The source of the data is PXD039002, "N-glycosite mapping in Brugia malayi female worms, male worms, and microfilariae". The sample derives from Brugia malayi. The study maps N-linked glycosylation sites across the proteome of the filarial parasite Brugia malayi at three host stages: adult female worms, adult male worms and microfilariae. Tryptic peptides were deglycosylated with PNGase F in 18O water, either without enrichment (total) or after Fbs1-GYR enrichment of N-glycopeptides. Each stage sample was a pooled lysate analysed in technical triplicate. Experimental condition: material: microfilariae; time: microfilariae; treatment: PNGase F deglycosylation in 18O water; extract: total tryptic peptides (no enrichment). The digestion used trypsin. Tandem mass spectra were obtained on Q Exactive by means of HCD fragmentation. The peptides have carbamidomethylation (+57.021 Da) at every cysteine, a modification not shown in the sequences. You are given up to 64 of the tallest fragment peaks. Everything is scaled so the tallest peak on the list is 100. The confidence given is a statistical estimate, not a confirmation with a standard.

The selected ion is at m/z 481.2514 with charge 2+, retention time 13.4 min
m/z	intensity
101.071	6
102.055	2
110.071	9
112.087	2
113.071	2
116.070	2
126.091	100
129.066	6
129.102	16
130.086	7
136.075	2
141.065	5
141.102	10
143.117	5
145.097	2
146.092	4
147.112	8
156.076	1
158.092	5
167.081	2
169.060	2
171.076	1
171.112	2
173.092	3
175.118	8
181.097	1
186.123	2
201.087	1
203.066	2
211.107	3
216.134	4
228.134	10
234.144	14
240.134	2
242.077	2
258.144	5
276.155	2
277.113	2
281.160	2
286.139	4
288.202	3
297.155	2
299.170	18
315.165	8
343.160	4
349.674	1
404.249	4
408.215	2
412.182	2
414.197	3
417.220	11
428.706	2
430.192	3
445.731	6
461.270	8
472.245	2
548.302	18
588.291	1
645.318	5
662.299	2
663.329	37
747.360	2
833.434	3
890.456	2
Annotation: immonium Q (101.071), y1-H2O (129.102), y1-NH3 (130.086), y1 (147.112), y2-H2O (216.134), y2 (234.144), b3-H2O (281.160), int(SVQ-H2O) (297.155), b3 (299.170), int(SVQ) (315.165), int(LND) (343.160), b4 (414.197), int(LNDS) (430.192), y8(2+) (445.731), y4 (461.270), p-H2O(2+) (472.245), y5 (548.302), y6-H2O (645.318), y6 (663.329), y8 (890.456)
Sequence: ALNDSVQSK
Certainty: 98%
Modifications: none | Formula: C39H68N12O16 | Precursor mass error: +0.6 ppm | Intensity explained: 42%